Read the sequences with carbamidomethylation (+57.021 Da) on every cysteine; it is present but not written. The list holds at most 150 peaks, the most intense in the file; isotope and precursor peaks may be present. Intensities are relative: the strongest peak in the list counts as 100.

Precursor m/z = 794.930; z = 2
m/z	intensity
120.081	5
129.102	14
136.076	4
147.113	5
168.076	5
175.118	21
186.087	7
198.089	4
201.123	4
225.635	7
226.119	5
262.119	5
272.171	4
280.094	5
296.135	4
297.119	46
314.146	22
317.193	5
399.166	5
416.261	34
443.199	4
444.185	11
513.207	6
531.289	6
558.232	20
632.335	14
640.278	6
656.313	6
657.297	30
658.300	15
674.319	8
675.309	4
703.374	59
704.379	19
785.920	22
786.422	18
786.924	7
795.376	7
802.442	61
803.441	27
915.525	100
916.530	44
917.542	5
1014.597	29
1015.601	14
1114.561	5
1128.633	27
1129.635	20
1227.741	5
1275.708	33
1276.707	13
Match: QGQFNVLVATDVAAR (secure)
Modified residues: none
Calculated mass: 1587.8369 Da
Matched intensity: 89%
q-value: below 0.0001
Measured neutral mass: 1587.845 Da
Residues the ladder does not order: Q1-G2
Marked peaks: y1 175.12 | y3 317.19 | y4 416.26 | y5 531.29 | y6 632.34 | y7 703.37 | y8 802.44 | y9 915.53 | y10 1014.60 | y11 1128.63 | y12 1275.71 | b2 186.09 | b3 314.15 | b6 674.32 | b2-H2O 168.08 | b3-H2O 296.14 | b3-NH3 297.12 | b4-H2O 443.20 | b4-NH3 444.19 | b5-NH3 558.23 | b6-H2O 656.31 | b6-NH3 657.30 | precursor-H2O^2+ 785.92 | internal FN 262.12 | F immonium 120.08 | b6-NH3 13C 658.30 | y7 13C 704.38 | precursor-H2O^2+ 13C 786.42 | precursor-H2O^2+ 13C2 786.92 | y8 13C 803.44 | y9 13C 916.53 | y10 13C 1015.60 | y11 13C 1129.64 | y12 13C 1276.71

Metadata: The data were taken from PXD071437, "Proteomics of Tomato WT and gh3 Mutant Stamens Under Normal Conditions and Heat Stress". The sample was obtained from Solanum lycopersicum. Experimental condition: strain: Micro-Tom; material: stamens from 10 mm floral buds. The peptides come from proteins digested with trypsin. Instrument used: Q Exactive.